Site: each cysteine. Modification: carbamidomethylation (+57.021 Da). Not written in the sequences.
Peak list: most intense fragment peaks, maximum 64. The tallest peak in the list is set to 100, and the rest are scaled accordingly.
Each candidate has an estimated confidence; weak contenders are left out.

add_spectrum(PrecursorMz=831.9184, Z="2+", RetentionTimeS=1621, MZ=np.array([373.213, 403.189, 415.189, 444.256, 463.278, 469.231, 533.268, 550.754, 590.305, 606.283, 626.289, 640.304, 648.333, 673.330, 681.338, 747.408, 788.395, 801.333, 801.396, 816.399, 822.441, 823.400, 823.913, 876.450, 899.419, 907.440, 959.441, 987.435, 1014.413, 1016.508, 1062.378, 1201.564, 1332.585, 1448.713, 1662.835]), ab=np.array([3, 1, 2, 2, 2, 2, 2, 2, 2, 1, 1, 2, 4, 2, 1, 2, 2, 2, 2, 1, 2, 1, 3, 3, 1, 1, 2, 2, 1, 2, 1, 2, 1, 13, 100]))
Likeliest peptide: TISANGDKEVGEMIAK
Conf.: 0.99
Modified residues: none; Calculated mass: 1661.8294 Da; Precursor error: -4.3 ppm; Share of listed intensity explained: 75%; Bond coverage: 8 of 15; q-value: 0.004; Source protein: Chaperonin GroEL (groEL, B8H163); Protein's organism: Caulobacter vibrioides; Peptide ends: one end was not made by the enzyme; Residues whose order the peaks leave open: T1-I2, N5-K8, G11-E12, I14-K16
Identified fragments: b4 (373.21), y6 (648.33), y13^2 (681.34), y7 (747.41), parent-17^2 (823.40), y8 (876.45), b9-17 (899.42), b12 (1201.56), b13 (1332.59), y14 (1448.71), parent (1662.84)

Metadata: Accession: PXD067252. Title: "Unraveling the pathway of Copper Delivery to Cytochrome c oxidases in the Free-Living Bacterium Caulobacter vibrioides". Origin (species): Caulobacter vibrioides NA1000. Recorded for this sample: strain: NA1000; material: whole cells. Proteins were proteolysed with trypsin. What were the spectra measured on? timsTOF Pro.